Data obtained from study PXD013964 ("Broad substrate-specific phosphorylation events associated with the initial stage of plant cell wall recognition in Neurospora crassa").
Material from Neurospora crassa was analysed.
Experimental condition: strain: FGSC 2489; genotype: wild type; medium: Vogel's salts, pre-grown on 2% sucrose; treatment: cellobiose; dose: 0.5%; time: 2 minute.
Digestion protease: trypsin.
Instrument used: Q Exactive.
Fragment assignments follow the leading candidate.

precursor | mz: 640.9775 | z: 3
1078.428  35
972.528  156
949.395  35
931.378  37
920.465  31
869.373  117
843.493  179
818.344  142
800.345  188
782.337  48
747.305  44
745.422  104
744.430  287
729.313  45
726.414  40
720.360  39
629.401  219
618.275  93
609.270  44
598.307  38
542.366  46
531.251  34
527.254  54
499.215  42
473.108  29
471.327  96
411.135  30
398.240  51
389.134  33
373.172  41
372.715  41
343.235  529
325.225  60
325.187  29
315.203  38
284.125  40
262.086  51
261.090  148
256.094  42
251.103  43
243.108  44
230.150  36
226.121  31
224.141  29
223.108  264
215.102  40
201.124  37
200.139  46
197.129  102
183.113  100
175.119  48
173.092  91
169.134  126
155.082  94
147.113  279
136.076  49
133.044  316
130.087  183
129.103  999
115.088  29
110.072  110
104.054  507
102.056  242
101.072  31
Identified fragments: 129.103 y1-H2O+, 343.235 y3+, 104.054 imm. M, 744.430 y7+, 147.113 y1+, 102.056 a1+, 629.401 y6+, 800.345 b8-H2O+, 130.087 y1-NH3+, 843.493 y8+, 972.528 y9+, 261.090 int. ME, 818.344 b8+, 169.134 int. PV-CO, 197.129 int. PV, 471.327 y4+, 173.092 a2+, 325.225 y3-H2O+, 527.254 b5-H2O+, 542.366 y5+, 200.139 int. AK, 729.313 b7-H2O+, 747.305 b7+, 373.172 int. VDSA, 372.715 y7++, 284.125 b3-H2O+, 215.102 int. VD, 726.414 y7-H2O+, 315.203 y6++, 931.378 b9-H2O+, 230.150 int. TK, 1078.428 b10+, 949.395 b9+
Putative peptide: EATKDDSAMEVDSAKPVK (0.99)
Modified residues: none
Molecular formula: C79H133N21O32S
Error: -2.1 ppm
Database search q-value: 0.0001
Protein: DUF2423 domain-containing protein (NCU06214, Q7SBA9)
Position in protein: 62-79
Observed mass: 1919.911 Da
Residues the ladder does not order: E1-S7, P16-V17